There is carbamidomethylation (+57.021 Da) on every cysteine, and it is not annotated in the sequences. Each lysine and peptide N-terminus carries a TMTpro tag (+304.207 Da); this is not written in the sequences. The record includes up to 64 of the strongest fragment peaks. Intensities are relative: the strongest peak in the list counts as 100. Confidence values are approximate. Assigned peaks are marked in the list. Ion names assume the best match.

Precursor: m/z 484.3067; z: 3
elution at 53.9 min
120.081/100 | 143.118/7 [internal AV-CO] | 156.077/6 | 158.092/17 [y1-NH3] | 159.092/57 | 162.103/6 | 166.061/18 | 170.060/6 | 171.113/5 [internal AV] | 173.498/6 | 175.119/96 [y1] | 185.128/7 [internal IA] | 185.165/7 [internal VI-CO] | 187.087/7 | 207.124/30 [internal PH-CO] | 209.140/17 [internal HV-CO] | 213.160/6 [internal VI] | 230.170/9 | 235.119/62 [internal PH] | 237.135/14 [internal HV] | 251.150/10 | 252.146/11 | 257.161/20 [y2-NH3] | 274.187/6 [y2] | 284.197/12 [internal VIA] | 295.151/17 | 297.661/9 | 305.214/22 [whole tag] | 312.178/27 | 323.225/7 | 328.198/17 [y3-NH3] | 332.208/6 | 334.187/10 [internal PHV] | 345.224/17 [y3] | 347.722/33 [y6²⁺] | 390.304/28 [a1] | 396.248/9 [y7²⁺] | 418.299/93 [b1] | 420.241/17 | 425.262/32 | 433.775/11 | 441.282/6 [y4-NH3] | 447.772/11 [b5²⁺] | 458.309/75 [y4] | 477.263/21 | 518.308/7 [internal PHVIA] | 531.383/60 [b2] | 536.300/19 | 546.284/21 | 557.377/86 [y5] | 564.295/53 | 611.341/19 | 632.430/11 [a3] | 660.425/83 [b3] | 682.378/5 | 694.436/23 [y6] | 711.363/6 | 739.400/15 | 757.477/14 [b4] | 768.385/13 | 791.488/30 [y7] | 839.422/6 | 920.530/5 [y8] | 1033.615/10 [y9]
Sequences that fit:
1) ILEPHVIAVR (0.99)
Elemental formula: C61[13C]7H116N16[15N]2O16
Monoisotopic mass: 1449.8992 Da
Precursor mass error: -0.7 ppm
Intensity explained: 64%
Backbone bonds with an ion: 9 of 9
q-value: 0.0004
Neutral mass: 1449.898 Da

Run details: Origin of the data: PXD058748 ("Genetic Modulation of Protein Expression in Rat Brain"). The analysed material came from Rattus norvegicus. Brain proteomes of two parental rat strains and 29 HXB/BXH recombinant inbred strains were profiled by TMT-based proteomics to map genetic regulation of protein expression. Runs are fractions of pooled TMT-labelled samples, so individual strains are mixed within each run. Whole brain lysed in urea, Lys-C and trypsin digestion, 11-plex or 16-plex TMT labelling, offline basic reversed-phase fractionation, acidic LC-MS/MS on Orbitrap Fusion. The sample: material: whole brain. Cleavage enzyme: trypsin. For these measurements the instrument was Orbitrap Fusion and fragmentation was done by HCD.